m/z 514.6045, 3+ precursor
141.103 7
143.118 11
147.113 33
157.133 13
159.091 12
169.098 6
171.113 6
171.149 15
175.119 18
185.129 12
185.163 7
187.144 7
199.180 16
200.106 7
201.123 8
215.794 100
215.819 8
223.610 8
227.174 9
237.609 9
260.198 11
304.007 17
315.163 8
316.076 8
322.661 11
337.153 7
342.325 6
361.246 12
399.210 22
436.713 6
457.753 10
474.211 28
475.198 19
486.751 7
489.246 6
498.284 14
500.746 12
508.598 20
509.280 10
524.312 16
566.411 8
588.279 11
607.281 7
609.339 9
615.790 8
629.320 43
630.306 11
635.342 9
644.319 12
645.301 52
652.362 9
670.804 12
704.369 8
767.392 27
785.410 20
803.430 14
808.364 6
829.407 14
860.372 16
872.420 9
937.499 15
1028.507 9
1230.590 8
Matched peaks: 147.113 y1, 237.609 b4-H2O^2+, 260.198 y2, 322.661 b6-H2O^2+, 337.153 b3-H2O, 361.246 y3, 436.713 b8-H2O^2+, 474.211 b4-H2O, 475.198 b4-NH3, 500.746 b9-H2O^2+, 508.598 precursor-H2O^3+, 524.312 y4, 588.279 b5-NH3, 635.342 y5-NH3, 644.319 b6-H2O, 645.301 b6-NH3, 652.362 y5, 767.392 y6, 872.420 b8-H2O, 937.499 y8
Possible identities: {"QPEHLGLDQYTIK": "99%"}
Mods: none | Elemental formula: C69H108N18O22 | Error: +2.0 ppm | Explained intensity: 36% | Bond coverage: 7 of 12 | Organism: Bos taurus

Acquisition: The sample was prepared from Bos taurus. Conditions of this sample: material: hypothalamic arcuate nucleus. Proteolytic enzyme: trypsin. Instrument and fragmentation method: Q Exactive HF, HCD.